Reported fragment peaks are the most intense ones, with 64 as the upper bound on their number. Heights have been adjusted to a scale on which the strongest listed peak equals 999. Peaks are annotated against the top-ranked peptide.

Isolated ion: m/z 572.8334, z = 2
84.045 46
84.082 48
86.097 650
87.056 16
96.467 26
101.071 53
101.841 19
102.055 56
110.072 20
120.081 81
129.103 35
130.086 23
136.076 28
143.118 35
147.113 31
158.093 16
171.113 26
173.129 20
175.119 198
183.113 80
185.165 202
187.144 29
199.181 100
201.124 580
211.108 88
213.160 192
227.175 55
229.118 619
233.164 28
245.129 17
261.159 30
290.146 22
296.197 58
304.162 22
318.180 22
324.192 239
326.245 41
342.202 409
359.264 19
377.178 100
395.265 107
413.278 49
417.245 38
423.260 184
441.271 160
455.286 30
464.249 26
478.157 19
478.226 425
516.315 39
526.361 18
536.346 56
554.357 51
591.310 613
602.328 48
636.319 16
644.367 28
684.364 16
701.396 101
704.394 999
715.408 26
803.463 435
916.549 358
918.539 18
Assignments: 704.394: y6 | 86.097: imm(L/I) | 229.118: b2 | 591.310: y5 | 201.124: a2 | 803.463: y7 | 478.226: y4 | 342.202: b3 | 916.549: y8 | 324.192: b3-H2O | 185.165: int(VL-CO) | 175.119: y1 | 213.160: int(VL) | 423.260: b4-H2O | 441.271: b4 | 199.181: int(LI-CO) | 377.178: y3 | 211.108: b2-H2O | 536.346: b5-H2O | 102.055: a1 | 227.175: int(LI) | 554.357: b5 | 413.278: a4 | 84.045: imm(E-H2O) | 326.245: int(LVL) | 290.146: y2 | 526.361: a5 | 158.093: y1-NH3
Candidate sequences:
1) EVLVLITSDR [0.99]
Chemical formula: C50H89N13O17
Mass error: +2.0 ppm
Explained intensity: 84%
Cleavages seen: 8 of 9
Protein: F-ATPase gamma subunit (WBGene00304829, A0A8R1Z6L0)
Residues: 93-102
Taxon: Pristionchus pacificus

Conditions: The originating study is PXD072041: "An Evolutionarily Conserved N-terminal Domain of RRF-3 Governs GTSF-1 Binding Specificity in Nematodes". Species listed for the study: Caenorhabditis briggsae and Pristionchus pacificus. Gravid adult lysate immunoprecipitation; short SDS-PAGE run, in-gel trypsin digestion, StageTip desalting; nano-LC C18 94 min gradient on Q Exactive Plus, top 10 data-dependent acquisition, label-free quantification with MaxQuant. Sample conditions: material: whole animals (gravid adults); genotype: wild type; treatment: IgG control (rabbit IgG); time: adult; extract: immunoprecipitation. enzyme=trypsin. Mass spectrometer: Q Exactive Plus. Fragmentation method: HCD.